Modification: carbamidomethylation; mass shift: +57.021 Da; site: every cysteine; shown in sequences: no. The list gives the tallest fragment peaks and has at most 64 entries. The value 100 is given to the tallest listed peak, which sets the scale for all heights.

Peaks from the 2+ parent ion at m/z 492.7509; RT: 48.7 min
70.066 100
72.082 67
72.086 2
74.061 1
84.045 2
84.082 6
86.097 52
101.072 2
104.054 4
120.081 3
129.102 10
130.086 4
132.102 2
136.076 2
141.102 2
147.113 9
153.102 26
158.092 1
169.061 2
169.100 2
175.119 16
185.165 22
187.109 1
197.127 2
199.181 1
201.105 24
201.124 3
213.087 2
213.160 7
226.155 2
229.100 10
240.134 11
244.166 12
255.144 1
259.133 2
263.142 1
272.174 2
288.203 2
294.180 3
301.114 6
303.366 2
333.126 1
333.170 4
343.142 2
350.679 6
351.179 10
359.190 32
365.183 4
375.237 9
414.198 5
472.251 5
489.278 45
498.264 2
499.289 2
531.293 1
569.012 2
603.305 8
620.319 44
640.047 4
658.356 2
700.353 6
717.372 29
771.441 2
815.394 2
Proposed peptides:
- [Gln->pyro-Glu]-QGVPMNSLR 99%
Modifications: cyclisation to pyroglutamate on the N-terminus; Calculated monoisotopic mass: 983.4859 Da; Precursor mass error: +1.4 ppm; Explained intensity: 72%; Bonds covered: 7 of 8; Observed mass: 983.487 Da; Order not shown by the fragments: Q1-G2
Annotated peaks: Imm-P = 70.066, Imm-V = 72.082, Imm-L/I = 86.097, y4 = 489.278, y5 = 620.319, y6^2 = 359.190, y6 = 717.372, int(PM-CO) = 201.105, y1 = 175.119, a3 = 240.134, int(PM) = 229.100, y3 = 375.237, y6-NH3^2 = 350.679, y4-NH3 = 472.251, Imm-M = 104.054, b4 = 365.183, int(SL) = 201.124, a1 = 84.045, y2 = 288.203, b2 = 169.061, int(PMN) = 343.142, int(VP) = 197.127, Imm-Q = 101.072, y1-NH3 = 158.092

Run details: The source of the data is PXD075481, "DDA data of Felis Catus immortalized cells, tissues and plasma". The biological material was derived from Felis catus. Digestion was done with trypsin. MS2 spectra: HCD, acquired on Q Exactive HF.